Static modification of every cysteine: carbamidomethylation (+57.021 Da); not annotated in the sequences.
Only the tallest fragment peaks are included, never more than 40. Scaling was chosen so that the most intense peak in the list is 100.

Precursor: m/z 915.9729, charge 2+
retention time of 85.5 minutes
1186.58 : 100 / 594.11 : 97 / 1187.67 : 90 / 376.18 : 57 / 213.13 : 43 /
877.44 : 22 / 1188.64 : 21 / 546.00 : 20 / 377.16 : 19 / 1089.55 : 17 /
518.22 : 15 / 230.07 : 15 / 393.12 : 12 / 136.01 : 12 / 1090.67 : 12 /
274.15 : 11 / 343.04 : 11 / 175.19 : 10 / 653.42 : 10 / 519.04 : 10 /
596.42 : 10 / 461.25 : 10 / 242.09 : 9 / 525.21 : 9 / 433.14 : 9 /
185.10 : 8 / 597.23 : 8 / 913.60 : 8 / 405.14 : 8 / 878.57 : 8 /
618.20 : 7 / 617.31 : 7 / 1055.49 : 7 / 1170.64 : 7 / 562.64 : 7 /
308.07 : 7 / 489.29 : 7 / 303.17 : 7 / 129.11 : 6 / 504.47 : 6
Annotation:
* 175.19 = y1
* 274.15 = y2
* 877.44 = y8
* 1089.55 = y10
* 1186.58 = y11
* 594.11 = y11²⁺
* 129.11 = a2
* 617.31 = a6
* 136.01 = imm. Y
* 878.57 = y8 isotope
* 1090.67 = y10 isotope
* 1187.67 = y11 isotope
Assignment: GVPDYLPPDSAQFVAVR [90%]
Modifications: none
Theoretical neutral mass: 1829.9312 Da
Error: +0.0 ppm
Precursor neutral mass: 1829.931 Da

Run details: The sample under study is from Mycolicibacterium smegmatis. Experimental condition: material: whole cells; medium: Middlebrook 7H9; time: mid-exponential phase (OD600 0.8); genotype: wild type. Enzymatic digestion was performed using trypsin. Source instrument: Orbitrap Fusion. Fragments were measured at unit resolution, so match them within 0.5 m/z.